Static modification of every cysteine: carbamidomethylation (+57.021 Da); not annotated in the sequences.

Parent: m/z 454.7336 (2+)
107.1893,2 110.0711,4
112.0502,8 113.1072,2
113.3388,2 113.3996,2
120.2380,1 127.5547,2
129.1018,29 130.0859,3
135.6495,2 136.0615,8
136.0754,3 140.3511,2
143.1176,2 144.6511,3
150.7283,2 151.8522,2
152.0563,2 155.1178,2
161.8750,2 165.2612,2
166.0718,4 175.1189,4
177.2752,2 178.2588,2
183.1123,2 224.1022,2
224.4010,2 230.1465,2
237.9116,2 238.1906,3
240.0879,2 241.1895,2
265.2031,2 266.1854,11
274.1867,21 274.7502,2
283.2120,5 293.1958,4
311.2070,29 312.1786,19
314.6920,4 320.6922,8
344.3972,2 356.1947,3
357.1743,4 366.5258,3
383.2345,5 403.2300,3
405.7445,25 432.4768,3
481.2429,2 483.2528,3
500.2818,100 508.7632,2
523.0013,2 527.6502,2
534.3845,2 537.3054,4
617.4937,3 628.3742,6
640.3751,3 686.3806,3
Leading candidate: S[+79.9663]LKPEVR (99%)
Molecular formula: C36H66N11O14P
Calculated mass: 907.4528 Da
Mass error: -0.2 ppm
Explained intensity: 50%
Bonds covered: 5 of 6
Precursor neutral mass: 907.453 Da
Annotation:
y1 175.1189
b2-H3PO4 183.1123
y2 274.1867
b3-H3PO4 311.2070
y5++ 314.6920
y3 403.2300
p-H3PO4++ 405.7445
y4-NH3 483.2528
y4 500.2818
b5-H3PO4 537.3054
y5 628.3742

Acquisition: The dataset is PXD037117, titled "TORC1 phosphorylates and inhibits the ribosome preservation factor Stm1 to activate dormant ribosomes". The study's record names Saccharomyces cerevisiae and Homo sapiens. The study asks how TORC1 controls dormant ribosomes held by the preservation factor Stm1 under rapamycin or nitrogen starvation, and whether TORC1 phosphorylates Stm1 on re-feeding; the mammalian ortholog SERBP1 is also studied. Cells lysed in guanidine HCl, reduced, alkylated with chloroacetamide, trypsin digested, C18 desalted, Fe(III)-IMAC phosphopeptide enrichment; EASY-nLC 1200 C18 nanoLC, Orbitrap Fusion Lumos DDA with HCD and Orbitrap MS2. Sample details: extract: phosphopeptides (Fe(III)-IMAC enrichment). Recorded on Orbitrap Fusion Lumos.